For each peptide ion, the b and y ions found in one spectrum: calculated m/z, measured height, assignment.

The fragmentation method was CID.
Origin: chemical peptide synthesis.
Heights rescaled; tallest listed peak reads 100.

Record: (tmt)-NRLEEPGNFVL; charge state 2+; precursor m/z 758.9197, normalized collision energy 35
• 436.25	3 b(5)^2+
• 484.77	4 b(6)^2+
• 500.31	2 b(2)
• 513.28	2 b(7)^2+
• 570.30	23 b(8)^2+
• 587.32	2 y(10)^2+
• 613.40	2 b(3)
• 643.84	85 b(9)^2+
• 646.36	22 y(6)
• 693.37	100 b(10)^2+
• 742.44	12 b(4)
• 775.40	1 y(7)
• 871.48	25 b(5)
• 1139.60	4 b(8)
• 1286.67	3 b(9)

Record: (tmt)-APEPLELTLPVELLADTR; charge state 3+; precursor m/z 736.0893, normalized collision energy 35
• 276.17	10 y(2)
• 391.19	12 y(3)
• 462.23	20 y(4)
• 507.28	20 y(9)^2+
• 527.30	5 b(3)
• 563.83	7 y(10)^2+
• 575.31	10 y(5)
• 614.35	3 y(11)^2+
• 624.36	3 b(4)
• 670.89	8 y(12)^2+
• 688.40	5 y(6)
• 817.44	14 y(7)
• 866.48	10 b(6)
• 916.51	7 y(8)
• 979.57	5 b(7)
• 1013.56	100 y(9)
• 1080.61	2 b(8)
• 1126.65	7 y(10)
• 1193.70	20 b(9)
• 1227.69	7 y(11)

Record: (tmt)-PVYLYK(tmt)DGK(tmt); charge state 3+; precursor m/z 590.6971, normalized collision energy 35
• 188.64	2 y(1)^2+
• 376.28	6 y(1)
• 426.29	12 b(2)
• 433.30	59 y(2)
• 453.29	7 y(4)^2+
• 534.83	16 y(5)^2+
• 548.32	10 y(3)
• 611.88	13 b(6)^2+
• 669.40	100 b(7)^2+
• 672.90	28 y(7)^2+
• 697.91	6 b(8)^2+
• 702.44	8 b(4)
• 722.43	6 y(8)^2+
• 865.50	3 b(5)
• 905.58	2 y(4)
• 1068.65	2 y(5)
• 1181.73	5 y(6)

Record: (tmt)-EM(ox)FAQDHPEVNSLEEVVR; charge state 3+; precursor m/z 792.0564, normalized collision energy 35
• 373.26	8 y(3)
• 502.30	17 y(4)
• 506.25	25 b(2)
• 552.75	42 b(7)^2+
• 631.34	17 y(5)
• 635.84	100 y(11)^2+
• 653.32	8 b(3)
• 665.80	25 b(9)^2+
• 704.36	33 y(12)^2+
• 715.33	17 b(10)^2+
• 724.35	17 b(4)
• 744.43	17 y(6)
• 761.88	25 y(13)^2+
• 772.36	42 b(11)^2+
• 831.46	25 y(7)
• 852.41	17 b(5)
• 934.96	8 y(16)^2+
• 936.94	8 b(14)^2+
• 945.50	42 y(8)
• 967.44	67 b(6)
• 1001.46	25 b(15)^2+
• 1044.57	42 y(9)
• 1100.53	8 b(17)^2+
• 1104.50	42 b(7)
• 1173.61	17 y(10)
• 1270.66	100 y(11)

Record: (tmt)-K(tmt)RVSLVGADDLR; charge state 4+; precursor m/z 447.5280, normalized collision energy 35
• 288.20	24 y(2)
• 372.27	2 b(2)^2+
• 381.27	2 b(6)^3+
• 400.27	1 b(7)^3+
• 423.95	3 b(8)^3+
• 462.29	3 b(9)^3+
• 500.64	100 b(10)^3+
• 521.86	1 b(5)^2+
• 571.39	2 b(6)^2+
• 599.91	2 b(7)^2+
• 646.32	1 y(6)
• 692.94	1 b(9)^2+

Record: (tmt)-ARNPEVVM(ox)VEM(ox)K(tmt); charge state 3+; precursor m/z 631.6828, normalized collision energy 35
• 376.28	50 y(1)
• 399.23	50 b(5)^2+
• 498.30	100 b(7)^2+
• 571.35	50 b(3)
• 621.35	50 b(9)^2+
• 685.87	100 b(10)^2+

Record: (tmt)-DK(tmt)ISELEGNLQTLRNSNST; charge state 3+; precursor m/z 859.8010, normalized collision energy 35
• 345.20	12 b(1)
• 351.73	5 b(2)^2+
• 408.17	5 y(4)
• 451.79	9 b(4)^2+
• 516.31	48 b(5)^2+
• 572.85	29 b(6)^2+
• 637.37	72 b(7)^2+
• 665.88	25 b(8)^2+
• 678.32	18 y(6)
• 702.46	2 b(2)
• 722.91	93 b(9)^2+
• 773.89	3 y(14)^2+
• 779.45	66 b(10)^2+
• 791.40	100 y(7)
• 815.54	6 b(3)
• 838.42	8 y(15)^2+
• 843.48	42 b(11)^2+
• 892.45	32 y(8)
• 894.00	20 b(12)^2+
• 902.57	2 b(4)
• 950.54	13 b(13)^2+
• 1020.51	32 y(9)
• 1028.59	22 b(14)^2+
• 1031.61	8 b(5)
• 1085.62	13 b(15)^2+
• 1117.10	24 y(18)^2+
• 1129.13	11 b(16)^2+
• 1133.59	16 y(10)
• 1144.70	7 b(6)
• 1186.15	24 b(17)^2+
• 1229.67	4 b(18)^2+
• 1247.63	6 y(11)
• 1273.74	7 b(7)
• 1304.66	22 y(12)
• 1330.76	3 b(8)
• 1433.70	7 y(13)
• 1444.80	3 b(9)
• 1546.78	6 y(14)
• 1557.89	2 b(10)
• 1762.86	1 y(16)

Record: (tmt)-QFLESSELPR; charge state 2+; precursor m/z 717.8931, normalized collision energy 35
• 272.17	5 y(2)
• 301.17	39 y(5)^2+
• 358.23	54 b(1)
• 385.26	65 y(3)
• 505.30	61 b(2)
• 514.30	12 y(4)
• 601.33	12 y(5)
• 618.38	59 b(3)
• 688.36	99 y(6)
• 747.42	83 b(4)
• 817.41	68 y(7)
• 834.46	11 b(5)
• 921.49	17 b(6)
• 930.49	46 y(8)
• 1050.53	100 b(7)
• 1077.56	59 y(9)
• 1163.61	88 b(8)
• 1260.67	16 b(9)

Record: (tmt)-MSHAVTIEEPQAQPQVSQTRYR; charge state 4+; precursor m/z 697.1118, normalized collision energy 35
• 293.15	9 b(3)^2+
• 328.67	13 b(4)^2+
• 361.21	1 b(1)
• 378.21	7 b(5)^2+
• 378.87	3 y(9)^3+
• 428.73	7 b(6)^2+
• 448.24	3 b(2)
• 485.27	3 b(7)^2+
• 520.27	16 y(13)^3+
• 549.79	20 b(8)^2+
• 567.80	6 y(9)^2+
• 585.30	6 b(3)
• 614.32	37 b(9)^2+
• 631.83	3 y(10)^2+
• 644.00	2 y(16)^3+
• 656.34	6 b(4)
• 662.84	2 b(10)^2+
• 667.35	6 y(11)^2+
• 677.68	2 y(17)^3+
• 731.38	3 y(12)^2+
• 755.41	6 b(5)
• 762.39	1 b(12)^2+
• 779.91	100 y(13)^2+
• 826.42	1 b(13)^2+
• 844.43	29 y(14)^2+
• 856.45	2 b(6)
• 909.49	52 y(7)
• 965.49	16 y(16)^2+
• 969.54	1 b(7)
• 1016.02	36 y(17)^2+
• 1065.55	7 y(18)^2+
• 1227.62	2 b(9)

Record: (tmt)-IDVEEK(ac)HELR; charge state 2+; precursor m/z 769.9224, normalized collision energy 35
• 288.20	29 y(2)
• 343.25	30 b(1)
• 362.71	4 y(5)^2+
• 417.25	4 y(3)
• 427.23	1 y(6)^2+
• 458.28	100 b(2)
• 491.75	3 y(7)^2+
• 554.30	15 y(4)
• 557.35	14 b(3)
• 561.80	18 b(7)^2+
• 598.80	5 y(9)^2+
• 626.32	67 b(8)^2+
• 682.87	43 b(9)^2+
• 686.39	40 b(4)
• 724.41	51 y(5)
• 815.43	42 b(5)
• 853.45	30 y(6)
• 982.50	26 y(7)
• 985.54	41 b(6)
• 1081.56	75 y(8)
• 1122.60	16 b(7)
• 1196.59	44 y(9)
• 1251.64	38 b(8)
• 1364.73	21 b(9)

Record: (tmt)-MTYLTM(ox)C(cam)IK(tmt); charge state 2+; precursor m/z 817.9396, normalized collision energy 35
• 361.21	44 b(1)
• 376.28	88 y(1)
• 462.26	38 b(2)
• 489.36	24 y(2)
• 587.31	6 y(7)^2+
• 625.32	58 b(3)
• 637.84	4 y(8)^2+
• 649.39	37 y(3)
• 738.41	100 b(4)
• 796.43	54 y(4)
• 839.45	60 b(5)
• 897.47	52 y(5)
• 986.49	14 b(6)
• 1010.56	35 y(6)
• 1146.52	14 b(7)
• 1173.62	32 y(7)
• 1259.60	44 b(8)
• 1274.67	32 y(8)

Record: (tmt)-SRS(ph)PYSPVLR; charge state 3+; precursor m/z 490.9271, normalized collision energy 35
• 175.12	7 y(1)
• 237.16	9 b(2)^2+
• 288.20	1 y(2)
• 317.20	2 b(1)
• 320.65	100 b(3)^2+
• 387.27	4 y(3)
• 416.24	19 y(7)^2+
• 450.71	12 b(5)^2+
• 473.30	15 b(2)
• 484.32	49 y(4)
• 499.74	2 y(8)^2+
• 542.75	14 b(7)^2+
• 571.36	16 y(5)
• 592.29	8 b(8)^2+
• 640.30	4 b(3)
• 648.83	14 b(9)^2+
• 734.42	2 y(6)
• 831.47	68 y(7)

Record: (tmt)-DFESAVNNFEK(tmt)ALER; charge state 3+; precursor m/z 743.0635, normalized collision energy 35
• 304.16	2 y(2)
• 345.20	19 b(1)
• 417.25	6 y(3)
• 423.27	36 y(5)^2+
• 488.28	11 y(4)
• 492.27	12 b(2)
• 561.33	17 y(7)^2+
• 618.35	14 y(8)^2+
• 621.31	35 b(3)
• 675.37	19 y(9)^2+
• 708.34	12 b(4)
• 724.91	18 y(10)^2+
• 760.43	11 y(11)^2+
• 779.38	30 b(5)
• 803.94	54 y(12)^2+
• 845.54	11 y(5)
• 868.46	17 y(13)^2+
• 870.45	32 b(11)^2+
• 878.45	32 b(6)
• 905.97	37 b(12)^2+
• 942.00	69 y(14)^2+
• 962.51	13 b(13)^2+
• 974.58	11 y(6)
• 992.49	11 b(7)
• 1027.04	100 b(14)^2+
• 1106.53	8 b(8)
• 1121.65	5 y(7)
• 1235.69	5 y(8)
• 1253.60	4 b(9)
• 1349.74	7 y(9)
• 1382.64	10 b(10)
• 1448.81	2 y(10)